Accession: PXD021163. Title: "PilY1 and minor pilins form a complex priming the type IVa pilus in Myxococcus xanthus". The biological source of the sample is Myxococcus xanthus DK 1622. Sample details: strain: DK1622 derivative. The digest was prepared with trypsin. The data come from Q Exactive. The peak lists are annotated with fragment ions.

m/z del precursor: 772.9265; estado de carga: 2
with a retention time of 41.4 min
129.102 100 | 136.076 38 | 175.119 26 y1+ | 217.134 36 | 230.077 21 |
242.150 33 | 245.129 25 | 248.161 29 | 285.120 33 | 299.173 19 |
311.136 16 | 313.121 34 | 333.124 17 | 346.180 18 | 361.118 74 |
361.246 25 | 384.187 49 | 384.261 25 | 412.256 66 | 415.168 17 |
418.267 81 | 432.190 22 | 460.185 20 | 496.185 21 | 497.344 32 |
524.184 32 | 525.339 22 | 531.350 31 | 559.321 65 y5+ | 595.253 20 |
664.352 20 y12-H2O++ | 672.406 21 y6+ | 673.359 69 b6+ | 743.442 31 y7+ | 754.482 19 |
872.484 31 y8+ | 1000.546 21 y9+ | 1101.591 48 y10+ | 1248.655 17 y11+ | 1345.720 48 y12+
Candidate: AKPFTQEALPTSVR
How sure: very strong, 99%
Runners-up: none in contention
Backbone bonds with an ion: 9 of 13
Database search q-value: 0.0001
Protein: Membrane protein (MXAN_0441, Q1DF62)
Neutral mass: 1543.838 Da